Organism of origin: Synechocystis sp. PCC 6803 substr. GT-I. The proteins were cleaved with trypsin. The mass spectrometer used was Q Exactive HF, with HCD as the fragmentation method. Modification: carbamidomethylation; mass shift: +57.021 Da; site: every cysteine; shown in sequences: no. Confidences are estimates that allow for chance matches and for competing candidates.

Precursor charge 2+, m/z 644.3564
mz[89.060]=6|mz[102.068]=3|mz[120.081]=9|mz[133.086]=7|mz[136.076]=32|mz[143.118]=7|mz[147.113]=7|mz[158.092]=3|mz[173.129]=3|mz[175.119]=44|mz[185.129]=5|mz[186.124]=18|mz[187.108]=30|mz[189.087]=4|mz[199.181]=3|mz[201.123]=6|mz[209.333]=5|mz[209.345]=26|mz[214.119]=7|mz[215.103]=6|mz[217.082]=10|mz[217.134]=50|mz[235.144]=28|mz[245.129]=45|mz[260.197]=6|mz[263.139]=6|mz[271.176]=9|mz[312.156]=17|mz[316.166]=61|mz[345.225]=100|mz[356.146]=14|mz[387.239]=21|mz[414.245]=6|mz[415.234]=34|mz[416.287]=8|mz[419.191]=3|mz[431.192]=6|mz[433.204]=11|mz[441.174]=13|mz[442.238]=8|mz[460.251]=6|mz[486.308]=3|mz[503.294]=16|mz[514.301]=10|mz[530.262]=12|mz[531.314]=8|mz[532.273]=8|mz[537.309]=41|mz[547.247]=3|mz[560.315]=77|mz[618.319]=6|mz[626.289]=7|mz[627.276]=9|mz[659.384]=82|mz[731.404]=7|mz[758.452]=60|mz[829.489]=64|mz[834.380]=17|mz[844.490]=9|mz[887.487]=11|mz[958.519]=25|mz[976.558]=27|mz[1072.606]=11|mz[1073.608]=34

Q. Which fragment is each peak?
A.
175.119	y1
503.294	y5
560.315	y6
659.384	y7
758.452	y8
829.489	y9
976.558	y10
1073.608	y11
537.309	y11++
215.103	b2
312.156	b3
530.262	b5
158.092	y1-NH3
187.108	a2
214.119	int(VGG)
217.134	int(PF-CO)
245.129	int(PF)
316.166	int(PFA)
415.234	int(VPFA)
514.301	int(PFAVV)
120.081	Imm-F

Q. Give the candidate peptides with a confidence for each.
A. DVPFAVVGGVATR
Reliability: very strong

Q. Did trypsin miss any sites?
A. No missed cleavages.

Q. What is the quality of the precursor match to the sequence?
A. Error 0.0 ppm vs. calculated m/z 644.3564.

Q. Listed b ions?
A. b2, b3 and b5.